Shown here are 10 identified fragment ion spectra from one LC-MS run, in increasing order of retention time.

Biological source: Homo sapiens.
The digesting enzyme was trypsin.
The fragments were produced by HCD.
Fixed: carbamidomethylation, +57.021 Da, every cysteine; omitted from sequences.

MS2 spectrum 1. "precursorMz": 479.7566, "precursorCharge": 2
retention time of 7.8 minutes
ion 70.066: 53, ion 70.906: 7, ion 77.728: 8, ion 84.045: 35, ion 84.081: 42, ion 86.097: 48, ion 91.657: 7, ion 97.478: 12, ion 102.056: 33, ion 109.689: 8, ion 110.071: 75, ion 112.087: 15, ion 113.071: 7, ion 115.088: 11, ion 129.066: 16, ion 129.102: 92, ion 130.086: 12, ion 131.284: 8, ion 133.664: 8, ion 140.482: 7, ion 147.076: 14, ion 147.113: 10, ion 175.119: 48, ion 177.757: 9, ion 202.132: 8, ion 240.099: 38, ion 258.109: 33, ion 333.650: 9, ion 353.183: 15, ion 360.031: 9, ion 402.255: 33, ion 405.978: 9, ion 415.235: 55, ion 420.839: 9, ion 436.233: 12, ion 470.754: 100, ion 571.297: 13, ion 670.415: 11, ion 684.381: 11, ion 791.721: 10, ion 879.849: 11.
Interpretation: HHLVGHMK
How sure: fairly high
Runners-up: none
Theoretical neutral mass: 957.4967 Da
Cleavages seen: 3 of 7
Measured neutral mass: 957.499 Da
Annotation:
K-17 immonium: 84.081
L/I immonium: 86.097
H immonium: 110.071
y1-18: 129.102
y1-17: 130.086
y1: 147.113
precursor-18(2+): 470.754
y5: 571.297
y6: 684.381

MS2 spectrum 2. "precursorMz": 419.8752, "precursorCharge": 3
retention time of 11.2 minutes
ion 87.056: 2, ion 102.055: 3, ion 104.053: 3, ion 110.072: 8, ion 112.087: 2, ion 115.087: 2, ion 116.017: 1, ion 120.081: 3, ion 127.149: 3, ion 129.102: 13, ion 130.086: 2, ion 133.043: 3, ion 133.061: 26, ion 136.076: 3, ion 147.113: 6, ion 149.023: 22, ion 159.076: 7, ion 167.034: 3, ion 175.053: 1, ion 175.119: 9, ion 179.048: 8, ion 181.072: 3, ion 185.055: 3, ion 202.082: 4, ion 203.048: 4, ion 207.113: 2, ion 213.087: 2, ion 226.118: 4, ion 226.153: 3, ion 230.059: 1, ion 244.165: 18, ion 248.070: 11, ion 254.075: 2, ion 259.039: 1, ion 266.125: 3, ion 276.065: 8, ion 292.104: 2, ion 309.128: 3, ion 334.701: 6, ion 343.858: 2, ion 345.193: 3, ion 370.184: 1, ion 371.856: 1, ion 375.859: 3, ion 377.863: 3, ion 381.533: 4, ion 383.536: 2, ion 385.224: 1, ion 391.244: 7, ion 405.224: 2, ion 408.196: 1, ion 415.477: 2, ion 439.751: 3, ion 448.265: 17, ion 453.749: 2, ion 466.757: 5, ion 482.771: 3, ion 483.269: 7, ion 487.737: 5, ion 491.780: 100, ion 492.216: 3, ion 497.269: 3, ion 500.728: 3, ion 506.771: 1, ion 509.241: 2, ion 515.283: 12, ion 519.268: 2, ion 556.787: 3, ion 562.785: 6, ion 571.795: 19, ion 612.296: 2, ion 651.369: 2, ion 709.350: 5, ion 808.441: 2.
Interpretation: N(+0.98)CSNLTVHRR
How sure: high
Runners-up: none
Theoretical neutral mass: 1256.6044 Da
Cleavages seen: 6 of 9
Measured neutral mass: 1256.604 Da
Annotation:
N immonium: 87.056
H immonium: 110.072
R-17 immonium: 112.087
C(cam) immonium: 133.043
y1: 175.119
internal SN: 202.082
a2: 248.070
b2-17: 259.039
b2: 276.065
y5(2+): 334.701
y9(3+): 381.533
y6(2+): 391.244
y7-17(2+): 439.751
y7(2+): 448.265
y8-18(2+): 482.771
y8-17(2+): 483.269
y8(2+): 491.780
y9-18(2+): 562.785
y9(2+): 571.795
y5-17: 651.369

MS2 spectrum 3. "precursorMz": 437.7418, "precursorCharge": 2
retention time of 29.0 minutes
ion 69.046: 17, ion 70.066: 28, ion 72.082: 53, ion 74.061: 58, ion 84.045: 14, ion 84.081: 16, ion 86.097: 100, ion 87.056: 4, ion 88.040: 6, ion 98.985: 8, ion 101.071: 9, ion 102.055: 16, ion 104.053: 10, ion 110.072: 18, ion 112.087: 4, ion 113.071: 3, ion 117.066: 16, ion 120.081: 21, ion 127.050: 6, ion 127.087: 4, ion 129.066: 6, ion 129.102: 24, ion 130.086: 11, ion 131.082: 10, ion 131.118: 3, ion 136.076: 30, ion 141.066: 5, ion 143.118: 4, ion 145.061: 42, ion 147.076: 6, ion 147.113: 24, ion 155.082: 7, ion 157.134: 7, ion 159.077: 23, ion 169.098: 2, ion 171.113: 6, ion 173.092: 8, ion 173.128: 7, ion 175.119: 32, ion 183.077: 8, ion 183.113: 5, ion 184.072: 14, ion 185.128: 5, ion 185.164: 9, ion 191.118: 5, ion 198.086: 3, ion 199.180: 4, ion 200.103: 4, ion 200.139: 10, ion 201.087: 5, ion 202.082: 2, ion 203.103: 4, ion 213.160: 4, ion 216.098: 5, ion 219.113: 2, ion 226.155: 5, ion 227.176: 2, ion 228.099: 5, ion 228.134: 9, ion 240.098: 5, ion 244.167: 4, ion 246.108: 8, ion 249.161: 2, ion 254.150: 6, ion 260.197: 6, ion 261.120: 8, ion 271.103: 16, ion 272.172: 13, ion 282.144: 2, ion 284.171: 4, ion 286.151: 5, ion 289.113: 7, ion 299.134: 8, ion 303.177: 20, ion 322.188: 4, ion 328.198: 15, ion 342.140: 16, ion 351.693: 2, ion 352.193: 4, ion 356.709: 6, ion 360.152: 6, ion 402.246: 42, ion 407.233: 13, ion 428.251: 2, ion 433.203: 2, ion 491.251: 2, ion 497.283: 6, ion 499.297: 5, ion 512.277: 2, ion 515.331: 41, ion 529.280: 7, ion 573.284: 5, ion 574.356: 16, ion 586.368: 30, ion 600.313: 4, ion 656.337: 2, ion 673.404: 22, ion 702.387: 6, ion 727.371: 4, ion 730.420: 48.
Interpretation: (+43.01)-TGSALVQR
How sure: high
Runners-up: none
Theoretical neutral mass: 873.4668 Da
Cleavages seen: 7 of 7
Measured neutral mass: 873.469 Da
Annotation:
V immonium: 72.082
T immonium: 74.061
Q-17 immonium: 84.045
L/I immonium: 86.097
Q immonium: 101.071
R-17 immonium: 112.087
a1: 117.066
internal SA-28: 131.082
internal SA-18: 141.066
b1: 145.061
internal AL-28: 157.134
internal SA: 159.077
y1: 175.119
b2-18: 184.072
internal AL: 185.128
internal LV-28: 185.164
internal GSA-18: 198.086
internal VQ-28: 200.139
b2: 202.082
internal LV: 213.160
internal GSA: 216.098
internal VQ: 228.134
a3: 261.120
b3-18: 271.103
y2-17: 286.151
b3: 289.113
y2: 303.177
y6-18(2+): 328.198
b4-18: 342.140
y7-18(2+): 356.709
b4: 360.152
y3: 402.246
y4: 515.331
y5: 586.368
y6: 673.404
y7: 730.420

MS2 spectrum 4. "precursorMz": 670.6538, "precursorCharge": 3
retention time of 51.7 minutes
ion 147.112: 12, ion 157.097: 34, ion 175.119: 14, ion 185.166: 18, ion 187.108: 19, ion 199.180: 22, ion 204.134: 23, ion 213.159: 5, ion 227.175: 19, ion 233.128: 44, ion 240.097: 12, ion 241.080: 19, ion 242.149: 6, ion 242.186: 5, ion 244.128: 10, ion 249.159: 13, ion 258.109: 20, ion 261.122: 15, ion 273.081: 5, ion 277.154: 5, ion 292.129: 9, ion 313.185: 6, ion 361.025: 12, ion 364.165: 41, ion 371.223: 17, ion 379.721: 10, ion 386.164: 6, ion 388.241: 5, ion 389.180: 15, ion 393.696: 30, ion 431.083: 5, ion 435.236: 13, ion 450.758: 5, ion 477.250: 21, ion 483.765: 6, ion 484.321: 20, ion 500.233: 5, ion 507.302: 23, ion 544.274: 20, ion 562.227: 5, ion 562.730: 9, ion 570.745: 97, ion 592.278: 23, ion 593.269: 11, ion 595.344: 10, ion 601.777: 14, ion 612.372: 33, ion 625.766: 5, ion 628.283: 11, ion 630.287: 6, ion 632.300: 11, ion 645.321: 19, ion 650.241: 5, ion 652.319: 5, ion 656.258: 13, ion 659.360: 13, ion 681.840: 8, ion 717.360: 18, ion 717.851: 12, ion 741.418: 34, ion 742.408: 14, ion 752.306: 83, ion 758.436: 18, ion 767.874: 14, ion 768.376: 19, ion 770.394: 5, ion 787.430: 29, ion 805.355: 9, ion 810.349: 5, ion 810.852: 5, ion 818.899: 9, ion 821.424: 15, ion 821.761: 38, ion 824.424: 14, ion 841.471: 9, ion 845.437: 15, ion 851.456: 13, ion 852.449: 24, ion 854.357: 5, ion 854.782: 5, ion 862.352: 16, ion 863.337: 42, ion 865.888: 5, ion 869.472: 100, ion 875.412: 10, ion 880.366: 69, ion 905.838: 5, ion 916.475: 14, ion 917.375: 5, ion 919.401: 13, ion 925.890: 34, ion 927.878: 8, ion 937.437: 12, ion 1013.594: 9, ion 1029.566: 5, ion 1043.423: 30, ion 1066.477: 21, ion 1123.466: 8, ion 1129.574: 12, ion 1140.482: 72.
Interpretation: KIELQEQPYQCDICGK via the M+1 peak
How sure: fairly high
Runners-up: none
Theoretical neutral mass: 2007.9394 Da
Cleavages seen: 14 of 15
Measured neutral mass: 2008.940 Da (M+1 peak)
Annotation:
y1: 147.112
y2-17: 187.108
y2: 204.134
internal PY-28: 233.128
internal QE-18: 240.097
internal LQ: 242.149
b2: 242.186
internal QE: 258.109
internal PY: 261.122
internal YQ: 292.129
y3: 364.165
b3: 371.223
internal QEQ: 386.164
internal QPY: 389.180
b7(2+): 435.236
y4: 477.250
b8(2+): 483.765
b4: 484.321
internal ELQE: 500.233
y9-17(2+): 562.227
y9-17(2+) isotope: 562.730
y9(2+): 570.745
y5: 592.278
b5-17: 595.344
b5: 612.372
y10-18(2+): 625.766
b6: 741.418
y6: 752.306
y13-18(2+): 810.852
b7-18: 851.456
b7-17: 852.449
y7-18: 862.352
y7-17: 863.337
b7: 869.472
y7: 880.366
y8: 1043.423
y9-17: 1123.466
b9: 1129.574
y9: 1140.482

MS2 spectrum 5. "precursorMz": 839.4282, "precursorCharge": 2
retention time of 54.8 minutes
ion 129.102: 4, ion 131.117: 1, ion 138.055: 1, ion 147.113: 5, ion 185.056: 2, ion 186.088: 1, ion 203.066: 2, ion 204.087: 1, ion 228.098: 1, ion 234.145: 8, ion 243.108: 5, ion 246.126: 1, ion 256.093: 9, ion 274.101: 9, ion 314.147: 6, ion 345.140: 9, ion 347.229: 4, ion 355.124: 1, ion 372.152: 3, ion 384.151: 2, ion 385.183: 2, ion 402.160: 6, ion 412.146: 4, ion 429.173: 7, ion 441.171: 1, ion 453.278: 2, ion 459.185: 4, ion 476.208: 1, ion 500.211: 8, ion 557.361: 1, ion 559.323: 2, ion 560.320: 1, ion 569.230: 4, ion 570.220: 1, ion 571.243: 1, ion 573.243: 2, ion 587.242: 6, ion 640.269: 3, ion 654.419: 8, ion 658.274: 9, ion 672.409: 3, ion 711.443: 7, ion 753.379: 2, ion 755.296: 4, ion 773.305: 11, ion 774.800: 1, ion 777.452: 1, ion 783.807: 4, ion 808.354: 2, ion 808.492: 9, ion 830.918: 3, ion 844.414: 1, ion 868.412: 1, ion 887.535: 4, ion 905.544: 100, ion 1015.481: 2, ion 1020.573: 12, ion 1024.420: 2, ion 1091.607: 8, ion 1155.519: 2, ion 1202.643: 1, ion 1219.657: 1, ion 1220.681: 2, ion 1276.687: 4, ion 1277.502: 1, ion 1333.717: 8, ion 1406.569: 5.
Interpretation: DSAAGGQADPPGPPLLSK
How sure: high
Runners-up: none
Theoretical neutral mass: 1676.8370 Da
Cleavages seen: 15 of 17
Measured neutral mass: 1676.842 Da
Annotation:
y1-18: 129.102
y1: 147.113
b2-18: 185.056
internal GQ: 186.088
b2: 203.066
y2: 234.145
internal GGQ: 243.108
b3-18: 256.093
b3: 274.101
internal AGGQ: 314.147
b4: 345.140
y3: 347.229
internal GQAD: 372.152
b5-18: 384.151
b5: 402.160
b6-18: 441.171
y9(2+): 453.278
b6: 459.185
y5: 557.361
internal PPGPPL: 559.323
b7-18: 569.230
b7-17: 570.220
b7: 587.242
b8-18: 640.269
y6: 654.419
b8: 658.274
y7: 711.443
b9-18: 755.296
b9: 773.305
y8: 808.492
precursor-17(2+): 830.918
y9-18: 887.535
y9: 905.544
y10: 1020.573
b12: 1024.420
y11: 1091.607
y12-17: 1202.643
y12: 1219.657
y13: 1276.687
y14: 1333.717

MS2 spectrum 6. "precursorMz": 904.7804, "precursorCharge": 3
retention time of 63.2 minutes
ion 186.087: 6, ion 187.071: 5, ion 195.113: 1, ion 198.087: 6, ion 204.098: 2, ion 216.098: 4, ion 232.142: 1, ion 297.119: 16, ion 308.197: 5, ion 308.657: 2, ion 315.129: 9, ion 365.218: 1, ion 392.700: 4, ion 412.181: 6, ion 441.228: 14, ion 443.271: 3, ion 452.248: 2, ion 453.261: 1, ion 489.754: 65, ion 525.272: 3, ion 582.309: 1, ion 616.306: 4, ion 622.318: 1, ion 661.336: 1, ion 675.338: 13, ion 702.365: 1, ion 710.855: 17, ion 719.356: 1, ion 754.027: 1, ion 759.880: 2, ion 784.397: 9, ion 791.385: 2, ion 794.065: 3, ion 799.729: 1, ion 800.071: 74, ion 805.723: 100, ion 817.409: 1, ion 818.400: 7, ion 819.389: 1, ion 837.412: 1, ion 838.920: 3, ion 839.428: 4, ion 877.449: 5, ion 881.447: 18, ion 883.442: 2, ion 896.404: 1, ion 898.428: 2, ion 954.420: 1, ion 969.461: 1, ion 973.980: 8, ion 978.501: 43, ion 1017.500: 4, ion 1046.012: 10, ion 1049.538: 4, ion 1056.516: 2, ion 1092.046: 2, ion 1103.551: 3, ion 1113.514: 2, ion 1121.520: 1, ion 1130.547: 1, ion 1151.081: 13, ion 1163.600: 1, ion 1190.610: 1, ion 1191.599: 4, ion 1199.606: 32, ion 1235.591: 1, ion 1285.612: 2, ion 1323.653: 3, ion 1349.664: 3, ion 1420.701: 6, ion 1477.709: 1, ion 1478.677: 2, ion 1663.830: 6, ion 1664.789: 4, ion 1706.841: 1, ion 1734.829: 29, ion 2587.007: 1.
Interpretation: (+42.01)-GSQPPLGSPLSREEGEAPPPAPASEGR
How sure: high
Runners-up: none
Theoretical neutral mass: 2711.3151 Da
Cleavages seen: 13 of 26
Measured neutral mass: 2711.319 Da
Annotation:
b2: 187.071
internal PP: 195.113
y4-17(2+): 216.098
y2: 232.142
b3-18: 297.119
internal PPL: 308.197
y6(2+): 308.657
b3: 315.129
internal PPLG: 365.218
y8(2+): 392.700
b4: 412.181
y9(2+): 441.228
internal PPLGS: 452.248
y10(2+): 489.754
y11(2+): 525.272
y6: 616.306
b6: 622.318
b7-18: 661.336
y8: 784.397
y24(3+): 800.071
y9: 881.447
y19(2+): 973.980
y10: 978.501
y20(2+): 1017.500
y21(2+): 1046.012
y11: 1049.538
y23(2+): 1151.081
y24-18(2+): 1190.610
y24(2+): 1199.606
y13: 1235.591
a17: 1706.841
b17: 1734.829

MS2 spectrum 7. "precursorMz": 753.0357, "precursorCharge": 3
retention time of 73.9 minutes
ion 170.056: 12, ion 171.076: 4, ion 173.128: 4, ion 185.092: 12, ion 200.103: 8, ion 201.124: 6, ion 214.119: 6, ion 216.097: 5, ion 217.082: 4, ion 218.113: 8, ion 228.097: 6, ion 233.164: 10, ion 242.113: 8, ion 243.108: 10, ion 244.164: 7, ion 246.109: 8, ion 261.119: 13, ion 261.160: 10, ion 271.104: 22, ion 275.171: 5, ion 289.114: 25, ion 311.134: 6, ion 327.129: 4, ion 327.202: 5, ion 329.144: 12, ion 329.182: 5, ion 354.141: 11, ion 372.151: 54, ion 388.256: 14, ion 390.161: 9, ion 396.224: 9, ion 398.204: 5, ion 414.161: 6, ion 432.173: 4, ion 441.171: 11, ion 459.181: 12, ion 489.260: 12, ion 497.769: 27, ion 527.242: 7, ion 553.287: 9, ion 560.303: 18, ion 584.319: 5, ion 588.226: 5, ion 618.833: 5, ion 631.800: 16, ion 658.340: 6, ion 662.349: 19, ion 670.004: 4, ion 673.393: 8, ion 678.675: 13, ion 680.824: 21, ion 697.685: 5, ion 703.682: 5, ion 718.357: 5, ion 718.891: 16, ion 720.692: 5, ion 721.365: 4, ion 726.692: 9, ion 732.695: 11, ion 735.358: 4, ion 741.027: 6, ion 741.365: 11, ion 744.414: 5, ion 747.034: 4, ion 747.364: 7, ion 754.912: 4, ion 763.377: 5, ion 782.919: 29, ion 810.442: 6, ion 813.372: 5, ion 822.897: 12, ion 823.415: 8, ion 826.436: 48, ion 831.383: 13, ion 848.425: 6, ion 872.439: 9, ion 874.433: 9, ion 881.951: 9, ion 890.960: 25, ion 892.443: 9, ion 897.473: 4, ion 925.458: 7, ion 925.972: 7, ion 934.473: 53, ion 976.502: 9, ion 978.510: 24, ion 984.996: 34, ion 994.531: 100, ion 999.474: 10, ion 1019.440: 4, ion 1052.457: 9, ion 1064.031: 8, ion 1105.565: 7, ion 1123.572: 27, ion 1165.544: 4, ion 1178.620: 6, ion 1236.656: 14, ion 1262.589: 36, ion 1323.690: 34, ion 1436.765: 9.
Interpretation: (+43.01)-SGTTSESGALSLEPSHIGDLQK
How sure: high
Runners-up: none
Theoretical neutral mass: 2256.0870 Da
Cleavages seen: 17 of 21
Measured neutral mass: 2256.085 Da
Annotation:
b2-18: 170.056
internal LS-28: 173.128
internal PS: 185.092
internal LS: 201.124
internal SGA: 216.097
internal SE: 217.082
a3: 261.119
b3-18: 271.104
y2: 275.171
b3: 289.114
internal SGAL: 329.182
b4-18: 372.151
y3: 388.256
b4: 390.161
b5-18: 459.181
y9-17(2+): 489.260
y9(2+): 497.769
y10-18(2+): 553.287
y5: 560.303
b6-18: 588.226
y11(2+): 618.833
y12(2+): 662.349
y6: 673.393
y13(2+): 718.891
precursor-18(3+): 747.034
precursor-17(3+): 747.364
y15(2+): 782.919
y7: 810.442
y16(2+): 826.436
y17-18(2+): 881.951
y17(2+): 890.960
y8: 897.473
y18(2+): 934.473
y19(2+): 984.996
y9: 994.531
y21(2+): 1064.031
y10-18: 1105.565
y10: 1123.572
y11: 1236.656
y12: 1323.690
y13: 1436.765

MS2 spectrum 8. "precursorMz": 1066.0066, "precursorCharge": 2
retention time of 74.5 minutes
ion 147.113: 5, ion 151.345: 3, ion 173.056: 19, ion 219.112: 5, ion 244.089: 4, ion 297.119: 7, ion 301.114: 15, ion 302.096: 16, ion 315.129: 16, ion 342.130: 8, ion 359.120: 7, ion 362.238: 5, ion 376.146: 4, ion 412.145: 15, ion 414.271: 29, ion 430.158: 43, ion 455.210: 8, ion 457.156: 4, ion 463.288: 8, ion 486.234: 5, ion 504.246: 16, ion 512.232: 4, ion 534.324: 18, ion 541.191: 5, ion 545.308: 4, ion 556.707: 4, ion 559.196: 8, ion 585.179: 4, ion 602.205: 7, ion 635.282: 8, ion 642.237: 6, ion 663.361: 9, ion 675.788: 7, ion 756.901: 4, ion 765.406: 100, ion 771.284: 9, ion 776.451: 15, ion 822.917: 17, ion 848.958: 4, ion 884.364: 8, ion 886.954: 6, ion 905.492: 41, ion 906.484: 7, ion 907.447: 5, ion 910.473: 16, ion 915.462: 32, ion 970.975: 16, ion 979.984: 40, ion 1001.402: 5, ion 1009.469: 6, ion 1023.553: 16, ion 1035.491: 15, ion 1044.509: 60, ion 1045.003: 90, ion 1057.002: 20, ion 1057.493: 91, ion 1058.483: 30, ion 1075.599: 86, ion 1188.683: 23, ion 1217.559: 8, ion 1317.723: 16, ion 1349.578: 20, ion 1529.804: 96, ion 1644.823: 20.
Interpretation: (+43.01)-EEGQDPDEIGIELEATSKK
How sure: high
Runners-up: none
Theoretical neutral mass: 2129.9964 Da
Cleavages seen: 15 of 18
Measured neutral mass: 2129.999 Da
Annotation:
y1: 147.113
b1: 173.056
internal EGQ-18: 297.119
internal GQD: 301.114
b2: 302.096
internal EGQ: 315.129
internal PDE: 342.130
b3: 359.120
y3: 362.238
internal EGQD: 430.158
internal PDEI: 455.210
internal DPDE: 457.156
y4: 463.288
internal PDEIG: 512.232
y5: 534.324
b5-17: 585.179
b5: 602.205
y6: 663.361
y14-17(2+): 756.901
y14(2+): 765.406
y7: 776.451
y15(2+): 822.917
y16(2+): 886.954
y8: 905.492
y17(2+): 915.462
y18-18(2+): 970.975
y18(2+): 979.984
precursor-18(2+): 1057.002
precursor-17(2+): 1057.493
y10: 1075.599
y11: 1188.683
y12: 1317.723
y14: 1529.804
y15: 1644.823

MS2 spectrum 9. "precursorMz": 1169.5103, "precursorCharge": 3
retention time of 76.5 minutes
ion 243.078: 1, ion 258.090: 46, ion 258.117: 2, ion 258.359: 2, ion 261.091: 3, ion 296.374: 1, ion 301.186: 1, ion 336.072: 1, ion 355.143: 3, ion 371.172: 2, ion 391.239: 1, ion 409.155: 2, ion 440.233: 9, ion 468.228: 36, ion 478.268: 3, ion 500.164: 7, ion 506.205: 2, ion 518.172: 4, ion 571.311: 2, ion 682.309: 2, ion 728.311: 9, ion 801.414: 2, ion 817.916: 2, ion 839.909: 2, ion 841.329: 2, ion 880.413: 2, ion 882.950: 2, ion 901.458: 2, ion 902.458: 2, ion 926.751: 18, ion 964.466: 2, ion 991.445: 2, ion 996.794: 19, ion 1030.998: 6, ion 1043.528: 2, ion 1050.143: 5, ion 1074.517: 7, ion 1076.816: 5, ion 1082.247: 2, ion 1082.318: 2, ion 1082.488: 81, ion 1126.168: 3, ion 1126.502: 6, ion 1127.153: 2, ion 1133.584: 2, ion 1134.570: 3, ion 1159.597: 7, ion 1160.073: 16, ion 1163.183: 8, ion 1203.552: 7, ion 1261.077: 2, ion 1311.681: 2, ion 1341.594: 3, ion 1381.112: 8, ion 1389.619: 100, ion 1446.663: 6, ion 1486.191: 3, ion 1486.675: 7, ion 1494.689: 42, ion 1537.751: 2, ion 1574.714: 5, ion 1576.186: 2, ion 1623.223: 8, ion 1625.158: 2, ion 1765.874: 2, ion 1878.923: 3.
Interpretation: EMPCPLPCDEESPEAELHNHGIQINSCSVR via the M+1 peak
How sure: fairly high
Runners-up: none
Theoretical neutral mass: 3504.5167 Da
Cleavages seen: 11 of 29
Measured neutral mass: 3505.509 Da (M+1 peak)
Annotation:
b2-18: 243.078
internal PC: 258.090
b2: 261.091
internal PCP: 355.143
internal CPL: 371.172
internal PCPL: 468.228
b4-18: 500.164
b4: 518.172
b6: 728.311
y14(2+): 817.916
y18(2+): 1030.998
y19(2+): 1074.517
y28(3+): 1082.488
y29(3+): 1126.168
y29(3+) isotope: 1126.502
y10: 1133.584
precursor-18(3+): 1163.183
y21(2+): 1203.552
y22(2+): 1261.077
y24-17(2+): 1381.112
y24(2+): 1389.619
y26-17(2+): 1486.191
y26(2+): 1494.689
y27(2+): 1574.714
y28(2+): 1623.223

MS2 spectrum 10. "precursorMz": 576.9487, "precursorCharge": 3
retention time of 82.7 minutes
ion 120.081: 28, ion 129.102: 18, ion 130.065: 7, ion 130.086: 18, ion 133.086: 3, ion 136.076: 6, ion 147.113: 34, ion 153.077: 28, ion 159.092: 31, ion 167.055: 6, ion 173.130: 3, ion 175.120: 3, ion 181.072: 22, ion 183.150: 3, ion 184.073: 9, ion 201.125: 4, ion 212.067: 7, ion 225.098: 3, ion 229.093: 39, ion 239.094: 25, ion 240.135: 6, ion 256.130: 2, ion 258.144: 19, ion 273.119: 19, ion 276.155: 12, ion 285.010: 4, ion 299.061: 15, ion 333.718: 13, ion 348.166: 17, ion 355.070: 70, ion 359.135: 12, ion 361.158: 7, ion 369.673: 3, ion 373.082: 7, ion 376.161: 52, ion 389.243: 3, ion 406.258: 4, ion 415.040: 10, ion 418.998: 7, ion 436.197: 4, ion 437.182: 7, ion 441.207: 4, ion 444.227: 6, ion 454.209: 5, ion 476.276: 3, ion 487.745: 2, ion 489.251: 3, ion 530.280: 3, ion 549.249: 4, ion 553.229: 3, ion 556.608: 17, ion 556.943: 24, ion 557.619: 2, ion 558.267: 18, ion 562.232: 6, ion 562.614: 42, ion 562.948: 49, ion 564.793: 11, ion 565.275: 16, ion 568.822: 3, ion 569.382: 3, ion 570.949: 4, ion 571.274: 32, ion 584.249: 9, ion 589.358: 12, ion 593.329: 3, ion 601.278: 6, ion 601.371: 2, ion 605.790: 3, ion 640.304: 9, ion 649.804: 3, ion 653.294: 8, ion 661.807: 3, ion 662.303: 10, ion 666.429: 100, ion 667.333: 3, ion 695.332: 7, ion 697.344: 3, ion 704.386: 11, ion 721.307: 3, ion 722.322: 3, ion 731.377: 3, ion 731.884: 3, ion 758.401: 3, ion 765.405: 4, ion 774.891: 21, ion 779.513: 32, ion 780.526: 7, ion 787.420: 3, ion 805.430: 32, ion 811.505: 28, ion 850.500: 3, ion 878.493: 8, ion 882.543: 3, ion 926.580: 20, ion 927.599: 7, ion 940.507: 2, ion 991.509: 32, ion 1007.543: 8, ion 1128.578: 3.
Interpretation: (+43.01)-HSSVFHWTDLSLEK
How sure: high
Runners-up: none
Theoretical neutral mass: 1727.8267 Da
Cleavages seen: 12 of 13
Measured neutral mass: 1727.824 Da
Annotation:
F immonium: 120.081
y1-18: 129.102
y1-17: 130.086
y1: 147.113
a1: 153.077
W immonium: 159.092
b1: 181.072
y2-18: 258.144
y2: 276.155
b6(2+): 369.673
y3: 389.243
b4-18: 436.197
b4: 454.209
y4: 476.276
y8-17(2+): 487.745
y9(2+): 564.793
precursor-18(3+): 570.949
precursor-17(3+): 571.274
y5: 589.358
b5: 601.278
b11-18(2+): 661.807
y6: 704.386
y12(2+): 731.377
y12(2+) isotope: 731.884
y13(2+): 774.891
y7-18: 787.420
y7: 805.430
y8: 991.509
y9: 1128.578